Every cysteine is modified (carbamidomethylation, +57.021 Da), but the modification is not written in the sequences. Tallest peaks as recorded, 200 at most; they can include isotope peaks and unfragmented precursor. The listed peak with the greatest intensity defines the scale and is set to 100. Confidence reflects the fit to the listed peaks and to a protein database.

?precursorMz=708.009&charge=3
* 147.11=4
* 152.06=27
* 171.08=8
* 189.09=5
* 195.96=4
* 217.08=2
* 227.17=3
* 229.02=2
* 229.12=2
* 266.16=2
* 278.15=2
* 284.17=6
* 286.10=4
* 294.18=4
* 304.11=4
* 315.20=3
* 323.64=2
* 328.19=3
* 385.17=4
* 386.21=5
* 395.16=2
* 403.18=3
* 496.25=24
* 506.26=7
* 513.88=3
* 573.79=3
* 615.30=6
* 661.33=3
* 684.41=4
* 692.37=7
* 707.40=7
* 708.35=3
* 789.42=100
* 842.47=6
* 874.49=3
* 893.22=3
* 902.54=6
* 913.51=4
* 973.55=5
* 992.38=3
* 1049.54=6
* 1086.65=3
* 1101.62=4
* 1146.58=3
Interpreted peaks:
147.11	y1
171.08	b2-H2O
189.09	b2
284.17	y2
286.10	b3-H2O
294.18	internal PPV
304.11	b3
386.21	y7-H2O(2+)
496.25	y4
506.26	internal PPVPD
573.79	y10(2+)
692.37	y6
789.42	y7
1049.54	y9
1146.58	y10
Sequence: TSS(+27.99)PFIEEGPPYPPVPDHK (50%) / (+27.99)-TSSPFIEEGPPYPPVPDHK (25%) / TS(+27.99)SPFIEEGPPYPPVPDHK (10%) / T(+27.99)SSPFIEEGPPYPPVPDHK (5%)
The doubt is over which residue is modified.
From protein: Serine/threonine-protein phosphatase Pgam5, mitochondrial (pgam-5, Q09422); Location: 165-183; Precursor neutral mass: 2121.005 Da

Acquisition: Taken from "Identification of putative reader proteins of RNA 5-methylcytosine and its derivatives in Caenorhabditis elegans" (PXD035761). organism=Caenorhabditis elegans. Conditions of this sample: material: whole worm lysate, RNA bait pulldown; time: gravid adult; medium: NGM plates with E. coli HB101. The peptides result from digestion with trypsin. The spectra were recorded on Q Exactive. Peaks come from MaxQuant's processed lists, in which most multiply charged fragments are given as 1+.